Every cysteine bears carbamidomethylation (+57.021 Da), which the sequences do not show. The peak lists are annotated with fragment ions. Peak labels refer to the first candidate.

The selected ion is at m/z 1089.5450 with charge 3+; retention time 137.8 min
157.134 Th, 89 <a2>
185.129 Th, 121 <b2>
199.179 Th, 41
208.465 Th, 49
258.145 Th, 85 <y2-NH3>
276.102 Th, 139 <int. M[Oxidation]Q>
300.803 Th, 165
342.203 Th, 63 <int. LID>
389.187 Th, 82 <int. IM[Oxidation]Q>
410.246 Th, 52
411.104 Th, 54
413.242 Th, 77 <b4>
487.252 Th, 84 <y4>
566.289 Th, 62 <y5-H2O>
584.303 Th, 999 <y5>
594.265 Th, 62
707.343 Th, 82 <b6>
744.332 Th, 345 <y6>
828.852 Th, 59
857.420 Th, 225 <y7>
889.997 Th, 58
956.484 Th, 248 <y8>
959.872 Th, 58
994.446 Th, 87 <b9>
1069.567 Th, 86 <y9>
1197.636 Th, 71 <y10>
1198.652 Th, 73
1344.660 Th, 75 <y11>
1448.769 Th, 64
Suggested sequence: ALIDMYTEGILDLTEMIM[Oxidation]QLVICPPDQK - 0.80; ALIDMYTEGILDLTEM[Oxidation]IMQLVICPPDQK - 0.10
Same sequence; the site is what is uncertain.
Protein: Glutathione S-transferase alpha-1 (Gsta1, P00502)
Location: 90-117
Taxon: Rattus norvegicus
Measured neutral mass: 3265.613 Da

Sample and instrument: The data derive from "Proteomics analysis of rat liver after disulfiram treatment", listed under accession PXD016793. This one is from Rattus norvegicus. Conditions of this sample: strain: Sprague-Dawley; material: liver; treatment: disulfiram; dose: 100 mg/kg body weight; medium: standard diet; time: 12 weeks. Proteins were subjected to digestion with trypsin. Mass spectrometer Q Exactive, fragmentation HCD.